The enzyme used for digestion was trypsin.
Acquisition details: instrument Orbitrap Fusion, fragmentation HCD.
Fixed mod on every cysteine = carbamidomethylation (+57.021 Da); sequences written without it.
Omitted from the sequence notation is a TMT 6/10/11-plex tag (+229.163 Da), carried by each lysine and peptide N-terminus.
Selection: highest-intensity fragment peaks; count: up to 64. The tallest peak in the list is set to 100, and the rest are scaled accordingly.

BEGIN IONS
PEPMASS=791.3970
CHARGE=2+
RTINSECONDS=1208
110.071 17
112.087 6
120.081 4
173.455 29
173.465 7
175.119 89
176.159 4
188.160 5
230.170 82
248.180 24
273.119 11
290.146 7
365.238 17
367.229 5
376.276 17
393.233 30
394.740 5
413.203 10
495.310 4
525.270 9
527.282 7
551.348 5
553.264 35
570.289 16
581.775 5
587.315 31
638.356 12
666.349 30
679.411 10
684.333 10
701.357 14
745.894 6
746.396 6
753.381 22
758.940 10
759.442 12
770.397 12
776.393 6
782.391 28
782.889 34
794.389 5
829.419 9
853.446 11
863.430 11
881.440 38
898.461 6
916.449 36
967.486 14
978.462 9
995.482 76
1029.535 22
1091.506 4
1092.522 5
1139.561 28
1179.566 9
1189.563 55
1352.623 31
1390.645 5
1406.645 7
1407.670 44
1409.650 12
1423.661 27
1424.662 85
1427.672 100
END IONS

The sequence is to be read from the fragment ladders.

The precursor m/z of 791.3970 at charge 2+ translates to a neutral mass of 1580.779 Da.

The y ladder begins at 19.018 (water plus a proton) and is read from the C-terminus:
y1 175.119: +156.101 = R
y2 290.146: +115.027 = D
y 587.315: +297.169 = residues left unassigned
y 701.357: +114.042 = N
y 829.419: +128.062 = Q
y 916.449: +87.030 = S
y 1029.535: +113.086 = L/I
y 1189.563: +160.028 = C(+57.02)
How far from the last y ion to MH+? 392.22 = Y with the terminal +229.16

We read the b series from the N-terminus, starting from a proton (1.007):
b1 393.233: +392.226 = Y with the terminal +229.16
b2 553.264: +160.031 = C(+57.02)
b3 666.349: +113.085 = L/I
b4 753.381: +87.032 = S
b5 881.440: +128.059 = Q
b6 995.482: +114.042 = N
b8 1179.566: +184.084 = possibly P + S
b10 1407.670: +228.104 = possibly D + L/I, or E + V, or M + P, or N + N
Last b ion to MH+ minus water: 156.11 = R

From b 1179.566, y 290.146 and the neutral mass: 113.08 = L/I

So far the sequence reads YCLSQN<184.084>LDR, with masses in place of the unread parts. L is written for L/I.

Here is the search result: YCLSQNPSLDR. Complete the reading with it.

PS accounts for the 184.084 gap (calc. 184.085).
Its calculated mass is 1580.782 Da, and the precursor gives 1580.779.

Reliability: 99%
Annotated peaks: y1 175.119, tag ion 230.170, b6 995.482, y10 1189.563, b10 1407.670, b5 881.440, y8 916.449, b2 553.264, precursor-NH3++ 782.889, y5 587.315, b1 393.233, b3 666.349, precursor-H2O++ 782.391, b4 753.381, y9 1029.535, a1 365.238, y5-NH3 570.289, a6 967.486, y6 701.357, a3 638.356, y2-NH3 273.119, a5 853.446, b5-H2O 863.430, y6-NH3 684.333, PSLD internal 413.203, y7 829.419, a2 525.270, b8 1179.566, b6-NH3 978.462, y2 290.146, imm(R-NH3) 112.087, b10-NH3 1390.645